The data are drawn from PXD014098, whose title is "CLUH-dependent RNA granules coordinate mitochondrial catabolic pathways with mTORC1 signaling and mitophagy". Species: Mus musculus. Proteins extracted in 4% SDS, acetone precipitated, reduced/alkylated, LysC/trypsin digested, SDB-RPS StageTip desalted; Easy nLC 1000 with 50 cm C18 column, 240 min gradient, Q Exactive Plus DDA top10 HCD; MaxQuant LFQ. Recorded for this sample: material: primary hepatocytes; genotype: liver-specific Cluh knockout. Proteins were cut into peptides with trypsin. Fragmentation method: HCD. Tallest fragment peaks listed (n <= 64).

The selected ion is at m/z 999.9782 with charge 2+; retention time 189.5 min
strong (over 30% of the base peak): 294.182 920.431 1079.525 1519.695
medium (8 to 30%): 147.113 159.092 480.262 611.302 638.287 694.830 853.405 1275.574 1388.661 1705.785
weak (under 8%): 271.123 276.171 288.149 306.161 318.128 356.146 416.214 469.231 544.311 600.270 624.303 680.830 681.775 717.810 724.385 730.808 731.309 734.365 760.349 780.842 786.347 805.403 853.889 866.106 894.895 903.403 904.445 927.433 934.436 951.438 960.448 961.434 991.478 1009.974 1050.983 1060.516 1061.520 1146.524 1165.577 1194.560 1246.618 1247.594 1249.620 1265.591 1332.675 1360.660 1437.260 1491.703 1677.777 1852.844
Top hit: MREFGIADPEEIMWFK
Probability: 0.99
PTMs: none
Neutral mass: 1997.942 Da
Stretches of unproven order: M1-R2, E3-I6, P9-E10
Peak assignments: 920.431 b8, 1079.525 y8, 1519.695 b13, 294.182 y2, 480.262 y3, 159.092 Imm-W, 1275.574 b11, 638.287 b11++, 1705.785 b14, 611.302 y4, 1388.661 b12, 694.830 b12++, 147.113 y1, 805.403 b7, 1852.844 b15, 1146.524 b10, 760.349 b13++, 724.385 y5, 356.146 internal PEE, 1677.777 a14, 680.830 y11-H2O++, 734.365 b6, 1491.703 a13, 1061.520 y8-H2O, 786.347 internal PEEIMW, 271.123 b2-NH3, 276.171 y2-H2O, 1265.591 y10, 1194.560 y9, 318.128 internal MW, 1360.660 y11-H2O, 469.231 internal PEEI, 288.149 b2, 600.270 internal PEEIM, 903.403 b8-NH3